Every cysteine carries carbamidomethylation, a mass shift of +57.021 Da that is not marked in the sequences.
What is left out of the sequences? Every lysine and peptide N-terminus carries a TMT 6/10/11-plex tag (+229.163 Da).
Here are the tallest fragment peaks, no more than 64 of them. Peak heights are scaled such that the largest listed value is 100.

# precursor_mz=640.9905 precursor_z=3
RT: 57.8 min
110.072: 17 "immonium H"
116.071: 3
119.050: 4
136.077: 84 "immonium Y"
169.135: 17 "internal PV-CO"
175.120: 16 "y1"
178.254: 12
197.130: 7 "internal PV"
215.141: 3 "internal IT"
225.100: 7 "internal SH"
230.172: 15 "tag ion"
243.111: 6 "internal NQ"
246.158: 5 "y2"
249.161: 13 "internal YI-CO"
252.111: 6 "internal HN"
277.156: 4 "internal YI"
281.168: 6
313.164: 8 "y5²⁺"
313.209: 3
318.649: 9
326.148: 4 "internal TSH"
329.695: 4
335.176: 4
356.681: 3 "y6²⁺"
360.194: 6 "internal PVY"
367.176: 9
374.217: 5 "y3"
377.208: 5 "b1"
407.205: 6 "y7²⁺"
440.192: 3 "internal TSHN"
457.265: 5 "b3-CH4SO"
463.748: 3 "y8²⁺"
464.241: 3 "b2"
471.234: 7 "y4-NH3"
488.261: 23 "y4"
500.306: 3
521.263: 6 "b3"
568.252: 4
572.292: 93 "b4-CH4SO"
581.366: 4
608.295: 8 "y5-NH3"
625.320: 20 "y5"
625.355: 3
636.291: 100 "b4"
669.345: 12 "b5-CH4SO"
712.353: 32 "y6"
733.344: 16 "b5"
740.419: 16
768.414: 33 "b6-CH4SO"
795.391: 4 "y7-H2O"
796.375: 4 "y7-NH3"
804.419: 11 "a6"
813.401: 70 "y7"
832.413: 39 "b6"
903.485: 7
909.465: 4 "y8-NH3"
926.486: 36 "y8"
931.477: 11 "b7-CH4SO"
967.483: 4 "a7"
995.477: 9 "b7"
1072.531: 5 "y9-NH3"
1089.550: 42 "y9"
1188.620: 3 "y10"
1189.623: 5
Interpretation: M[Oxidation]SGDPVYITSHNQAR [0.99]
Calculated mass: 1919.9363 Da | Precursor error: +7.0 ppm | Share of listed intensity explained: 90% | Backbone bonds with an ion: 14 of 14 | Protein match: UPF0297 protein Dhaf_3564 (Dhaf_3564, B8FQC1) | Residues: 46-60 | Species: Desulfitobacterium hafniense | Neutral mass: 1919.950 Da | Peptide ends: one end was not made by the enzyme | Stretches of unproven order: none

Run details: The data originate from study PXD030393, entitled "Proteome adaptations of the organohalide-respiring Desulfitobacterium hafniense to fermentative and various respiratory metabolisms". This one is from Desulfitobacterium hafniense DCB-2. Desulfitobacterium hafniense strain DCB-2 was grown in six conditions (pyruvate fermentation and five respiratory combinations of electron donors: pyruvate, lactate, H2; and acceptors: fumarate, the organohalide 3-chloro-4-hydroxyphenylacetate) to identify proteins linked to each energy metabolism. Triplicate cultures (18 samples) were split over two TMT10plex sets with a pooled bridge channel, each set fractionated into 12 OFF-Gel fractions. Sample conditions: strain: DCB-2; material: cells; extract: OFF-Gel peptide fraction; fraction: 09. The digest was prepared with trypsin. Run on Orbitrap Fusion Lumos, fragmented with HCD.